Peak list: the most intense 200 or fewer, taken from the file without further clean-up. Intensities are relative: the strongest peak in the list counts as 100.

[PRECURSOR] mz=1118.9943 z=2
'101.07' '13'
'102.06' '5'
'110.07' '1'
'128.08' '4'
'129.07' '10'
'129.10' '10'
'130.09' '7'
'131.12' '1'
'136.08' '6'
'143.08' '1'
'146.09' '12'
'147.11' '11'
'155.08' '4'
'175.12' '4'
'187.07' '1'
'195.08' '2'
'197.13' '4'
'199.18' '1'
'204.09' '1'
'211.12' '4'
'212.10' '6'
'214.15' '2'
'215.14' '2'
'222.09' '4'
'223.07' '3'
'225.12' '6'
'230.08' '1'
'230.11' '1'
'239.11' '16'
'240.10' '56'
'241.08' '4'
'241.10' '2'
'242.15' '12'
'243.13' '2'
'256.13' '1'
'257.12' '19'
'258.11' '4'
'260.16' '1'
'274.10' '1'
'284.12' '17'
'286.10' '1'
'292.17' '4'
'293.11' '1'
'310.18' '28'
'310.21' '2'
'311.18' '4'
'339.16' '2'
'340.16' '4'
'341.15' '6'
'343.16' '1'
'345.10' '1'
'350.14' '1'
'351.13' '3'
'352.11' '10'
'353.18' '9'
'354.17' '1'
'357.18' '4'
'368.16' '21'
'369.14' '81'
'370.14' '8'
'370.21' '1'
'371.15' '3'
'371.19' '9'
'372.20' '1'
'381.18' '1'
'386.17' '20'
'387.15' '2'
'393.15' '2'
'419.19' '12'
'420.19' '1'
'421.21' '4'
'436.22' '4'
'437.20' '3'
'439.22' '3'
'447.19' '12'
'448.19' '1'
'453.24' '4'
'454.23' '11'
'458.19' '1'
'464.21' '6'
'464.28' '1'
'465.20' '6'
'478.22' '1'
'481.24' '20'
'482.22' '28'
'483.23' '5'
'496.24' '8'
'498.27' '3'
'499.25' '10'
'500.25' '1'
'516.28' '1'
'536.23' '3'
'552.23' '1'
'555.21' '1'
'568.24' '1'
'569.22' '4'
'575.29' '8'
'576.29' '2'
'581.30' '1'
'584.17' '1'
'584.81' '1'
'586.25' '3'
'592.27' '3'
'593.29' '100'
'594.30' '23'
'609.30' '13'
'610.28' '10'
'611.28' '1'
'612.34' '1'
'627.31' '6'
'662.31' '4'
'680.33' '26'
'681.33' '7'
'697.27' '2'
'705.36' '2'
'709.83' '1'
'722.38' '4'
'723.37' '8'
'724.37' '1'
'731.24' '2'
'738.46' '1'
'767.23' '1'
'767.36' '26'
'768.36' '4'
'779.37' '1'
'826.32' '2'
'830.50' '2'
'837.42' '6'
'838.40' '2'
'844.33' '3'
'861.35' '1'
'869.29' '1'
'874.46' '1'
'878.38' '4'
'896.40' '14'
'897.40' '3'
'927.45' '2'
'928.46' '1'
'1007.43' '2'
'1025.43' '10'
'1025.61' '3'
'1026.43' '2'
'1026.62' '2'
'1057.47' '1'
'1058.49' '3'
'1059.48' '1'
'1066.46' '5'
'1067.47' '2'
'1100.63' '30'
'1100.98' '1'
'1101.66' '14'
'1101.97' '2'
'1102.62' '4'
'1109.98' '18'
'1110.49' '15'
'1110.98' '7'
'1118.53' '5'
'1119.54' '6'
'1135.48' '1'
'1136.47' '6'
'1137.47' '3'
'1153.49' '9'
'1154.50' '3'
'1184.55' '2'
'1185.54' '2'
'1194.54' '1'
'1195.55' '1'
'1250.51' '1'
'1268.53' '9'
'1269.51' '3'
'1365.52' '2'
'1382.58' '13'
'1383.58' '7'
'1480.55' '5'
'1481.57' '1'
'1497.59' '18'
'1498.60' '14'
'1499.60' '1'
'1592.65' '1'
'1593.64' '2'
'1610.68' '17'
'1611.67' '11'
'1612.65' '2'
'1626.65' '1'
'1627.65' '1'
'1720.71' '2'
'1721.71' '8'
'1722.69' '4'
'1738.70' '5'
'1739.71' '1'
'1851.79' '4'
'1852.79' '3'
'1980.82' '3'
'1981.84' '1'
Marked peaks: 147.11 y1 +K, 310.18 y2 +Y, 439.22 y3 +E, 496.24 y4 +G, 593.29 y5 +P, 680.33 y6 +S, 767.36 y7 +S, 896.40 y8 +E, 1025.43 y9 +E, 1153.49 y10 +Q, 1268.53 y11 +D, 1382.58 y12 +N, 1497.59 y13 +D, 1610.68 y14 +L, 257.12 b2 +QQ, 386.17 b3 +E, 499.25 b4 +L, 627.31 b5 +Q, 129.10 y1-H2O, 130.09 y1-NH3, 292.17 y2-H2O, 421.21 y3-H2O, 478.22 y4-H2O, 575.29 y5-H2O, 662.31 y6-H2O, 878.38 y8-H2O, 1007.43 y9-H2O, 1135.48 y10-H2O, 1136.47 y10-NH3, 1250.51 y11-H2O, 1480.55 y13-NH3, 1592.65 y14-H2O, 1593.64 y14-NH3, 1720.71 y15-H2O, 1721.71 y15-NH3, 861.35 y15-NH3++, 239.11 b2-H2O, 240.10 b2-NH3, 368.16 b3-H2O, 369.14 b3-NH3, 481.24 b4-H2O, 482.22 b4-NH3, 609.30 b5-H2O, 610.28 b5-NH3, 722.38 b6-H2O, 723.37 b6-NH3, 837.42 b7-H2O, 838.40 b7-NH3, 1066.46 b9-H2O, 1194.54 b10-H2O, 101.07 a1, 1109.98 parent-H2O++, 155.08 int(PG), 187.07 int(GE), 214.15 int(LQ-CO), 215.14 int(EL-CO), 225.12 int(EL-H2O), 230.08 int(DN), 230.11 int(QE-CO), 242.15 int(LQ), 243.13 int(EL), 258.11 int(QE), 284.12 int(PGE), 293.11 int(EY), 343.16 int(LDN), 345.10 int(DND), 353.18 int(QEL-H2O), 357.18 int(QLD), 371.15 int(SPGE), 371.19 int(QEL), 387.15 int(QEE), 447.19 int(PGEY), 458.19 int(LDND), 102.06 immonium E, 136.08 immonium Y, 241.10 b2-NH3 isotope, 311.18 y2 isotope, 370.14 b3-NH3 isotope, 372.20 int(QEL) isotope, 448.19 int(PGEY) isotope, 483.23 b4-NH3 isotope, 500.25 b4 isotope, 576.29 y5-H2O isotope, 594.30 y5 isotope, 611.28 b5-NH3 isotope, 681.33 y6 isotope, 724.37 b6-NH3 isotope, 768.36 y7 isotope, 897.40 y8 isotope, 1026.43 y9 isotope, 1067.47 b9-H2O isotope, 1110.49 parent-H2O++ isotope, 1137.47 y10-NH3 isotope, 1154.50 y10 isotope, 1195.55 b10-H2O isotope, 1383.58 y12 isotope, 1498.60 y13 isotope, 1499.60 y13 2nd isotope
Assignment: QQELQLDNDQEESSPGEYK - 99%
PTMs: none
Elemental formula: C92H141N25O40
Calculated mass: 2235.9768 Da
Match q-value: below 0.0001
Observed mass: 2235.974 Da

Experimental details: Sample source (organism): Drosophila melanogaster. Digestion of the proteins employed trypsin. Fragment spectra were generated by HCD and measured on Q Exactive.